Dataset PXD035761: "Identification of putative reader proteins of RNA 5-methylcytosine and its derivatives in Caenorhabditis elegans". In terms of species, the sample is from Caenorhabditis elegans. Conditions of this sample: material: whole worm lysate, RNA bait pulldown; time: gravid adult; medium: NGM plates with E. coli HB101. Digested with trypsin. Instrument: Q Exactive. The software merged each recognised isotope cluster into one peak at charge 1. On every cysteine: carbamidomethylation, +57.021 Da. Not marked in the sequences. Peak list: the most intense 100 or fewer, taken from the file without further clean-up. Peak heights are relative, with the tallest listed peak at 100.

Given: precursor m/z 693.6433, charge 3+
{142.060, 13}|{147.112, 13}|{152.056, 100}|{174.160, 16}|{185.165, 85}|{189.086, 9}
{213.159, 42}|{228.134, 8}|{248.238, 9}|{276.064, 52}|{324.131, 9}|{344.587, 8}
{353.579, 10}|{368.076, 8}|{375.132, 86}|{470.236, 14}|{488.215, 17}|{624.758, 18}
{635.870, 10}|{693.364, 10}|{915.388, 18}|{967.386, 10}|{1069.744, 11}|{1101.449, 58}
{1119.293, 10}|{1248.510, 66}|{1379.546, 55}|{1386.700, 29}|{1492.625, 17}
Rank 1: VLCDVIMFGENESDGHEK (prob. 99%)
Chemical formula: C87H135N23O32S2 | Calculated mass: 2077.9085 Da | Error: -0.2 ppm | Matched intensity: 68% | Bonds covered: 9 of 17 | Source protein: 26S proteasome non-ATPase regulatory subunit 4 (rpn-10, O61742)
Explained peaks: 147.112 y1 | 185.165 a2 | 213.159 b2 | 276.064 CD internal | 324.131 GHE internal | 375.132 CDV internal | 470.236 y4 | 488.215 b4 | 624.758 y11^2 | 915.388 y8 | 1101.449 y10 | 1248.510 y11 | 1379.546 y12 | 1492.625 y13